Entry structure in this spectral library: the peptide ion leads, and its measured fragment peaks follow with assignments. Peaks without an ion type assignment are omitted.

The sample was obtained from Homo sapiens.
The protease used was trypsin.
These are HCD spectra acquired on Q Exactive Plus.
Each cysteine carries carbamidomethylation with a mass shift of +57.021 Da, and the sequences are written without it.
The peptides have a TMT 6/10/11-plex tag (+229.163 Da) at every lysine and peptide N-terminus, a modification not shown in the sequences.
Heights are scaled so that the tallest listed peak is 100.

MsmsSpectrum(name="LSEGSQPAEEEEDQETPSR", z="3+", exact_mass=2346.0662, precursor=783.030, mass=[141.102,158.092,169.097,175.118,185.092,198.087,201.086,213.086,216.097,230.169,231.097,241.081,244.092,245.124,258.108,259.092,262.150,298.139,315.258,330.128,341.192,342.176,343.253,355.123,359.202,370.123,373.134,388.134,412.274,427.181,430.285,442.239,443.223,460.250,531.332,556.223,559.327,571.281,589.292,598.338,616.348,675.385,685.266,685.370,699.340,700.322,703.380,717.350,803.444,813.428,831.438,832.377,928.492,943.409,961.419,971.532,982.500,999.527,1072.450,1090.461,1100.575,1128.570,1201.493,1219.504,1257.612,1330.536,1348.546,1401.571,1419.583,1516.634], rel=[17,2,23,15,2,4,6,5,2,11,4,16,5,3,2,12,3,23,5,2,3,11,14,3,49,4,3,2,3,11,12,2,3,32,4,4,22,3,12,2,33,13,2,22,4,9,35,30,32,18,100,19,2,4,20,4,2,9,6,18,2,7,6,15,3,6,16,2,7,12], annotation=["int PA-28","y1-17","int PA","y1","int PS","int SQ-18","int AE","int ET-18","int SQ","whole tag","int ET","int EE-18","int DQ","y2-17","int QE","int EE","y2","int PAE","a1","int AEE","y3-18","y3-17","b1","int EDQ-18","y3","int EEE-18","int EDQ","int EEE","b2-18","int PAEE","b2","y4-18","y4-17","y4","a3","int PAEEE","b3","y5-18","y5","b4-18","b4","a5","int PAEEEE","b5-18","y6-18","y6-17","b5","y6","a6","b6-18","b6","y7","b7","y8-18","y8","a8","b8-17","b8","y9-18","y9","a9","b9","y10-18","y10","b10","y11-18","y11","y12-18","y12","y13"])
Confidence: 99%

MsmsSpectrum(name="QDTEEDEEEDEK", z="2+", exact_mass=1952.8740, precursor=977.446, mass=[230.170,245.076,330.232,358.227,376.274,473.254,487.307,505.317,546.307,556.292,574.302,602.334,603.317,620.344,675.349,685.333,703.344,731.376,749.386,804.391,832.387,860.419,878.428,929.402,930.386,947.413,968.436,989.460,1007.470,1048.460,1076.454,1105.467,1122.497,1177.503,1187.486,1205.497,1233.528,1251.539,1306.545,1316.529,1334.540,1362.571,1380.583,1431.556,1432.540,1449.566,1463.617,1481.628,1550.616,1560.594,1578.608,1596.654], rel=[100,2,16,30,38,74,8,92,4,2,15,2,2,23,10,2,27,4,20,9,22,4,18,4,3,72,25,12,38,6,24,2,18,6,2,19,4,14,3,2,17,3,10,8,2,59,4,32,3,2,18,22], annotation=["whole tag","int ED","a1","b1","y1","b2","y2-18","y2","a3","b3-18","b3","y3-18","y3-17","y3","a4","b4-18","b4","y4-18","y4","a5","b5","y5-18","y5","b6-18","b6-17","b6","prec-18(2+)","y6-18","y6","a7","b7","y7-17","y7","a8","b8-18","b8","y8-18","y8","a9","b9-18","b9","y9-18","y9","b10-18","b10-17","b10","y10-18","y10","a11","b11-18","b11","y11"])
Confidence: 99%